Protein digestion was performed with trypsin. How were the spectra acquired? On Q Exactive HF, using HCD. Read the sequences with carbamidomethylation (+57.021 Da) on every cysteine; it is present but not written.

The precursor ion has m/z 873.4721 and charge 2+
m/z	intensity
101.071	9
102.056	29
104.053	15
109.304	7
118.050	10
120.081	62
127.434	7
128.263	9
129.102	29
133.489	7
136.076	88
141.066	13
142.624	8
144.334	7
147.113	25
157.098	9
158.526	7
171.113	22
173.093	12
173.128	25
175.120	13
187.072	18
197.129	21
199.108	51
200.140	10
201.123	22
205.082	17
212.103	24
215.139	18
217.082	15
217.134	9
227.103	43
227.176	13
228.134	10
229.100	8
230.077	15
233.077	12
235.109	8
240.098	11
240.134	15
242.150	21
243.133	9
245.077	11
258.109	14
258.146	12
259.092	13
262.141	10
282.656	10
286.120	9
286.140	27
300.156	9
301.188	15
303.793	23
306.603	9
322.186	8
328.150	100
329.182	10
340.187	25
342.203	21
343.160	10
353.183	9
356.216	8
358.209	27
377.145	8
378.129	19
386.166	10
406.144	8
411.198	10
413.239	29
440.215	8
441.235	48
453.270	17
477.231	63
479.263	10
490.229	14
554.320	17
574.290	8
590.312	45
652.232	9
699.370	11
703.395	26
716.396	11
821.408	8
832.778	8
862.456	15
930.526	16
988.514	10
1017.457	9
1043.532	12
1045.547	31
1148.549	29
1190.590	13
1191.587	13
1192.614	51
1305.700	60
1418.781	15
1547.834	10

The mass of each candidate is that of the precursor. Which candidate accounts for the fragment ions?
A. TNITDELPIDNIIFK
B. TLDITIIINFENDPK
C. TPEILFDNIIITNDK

C - TPEILFDNIIITNDK. Matched b and y fragment ions: 2 for A, 2 for B and 16 for C.

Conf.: firm
Identified fragments:
102.056 Imm-E
120.081 Imm-F
129.102 y1-H2O
147.113 y1
171.113 a2
199.108 b2
262.141 y2
300.156 a3
328.150 b3
329.182 internal-ITN
340.187 internal-PEI
343.160 internal-DNI
356.216 internal-EIL
377.145 internal-FDN
413.239 a4
441.235 b4
453.270 internal-PEIL
477.231 y4
490.229 internal-LFDN
554.320 b5
590.312 y5
703.395 y6
930.526 y8
1043.532 b9
1045.547 y9
1192.614 y10
1305.700 y11
1418.781 y12
1547.834 y13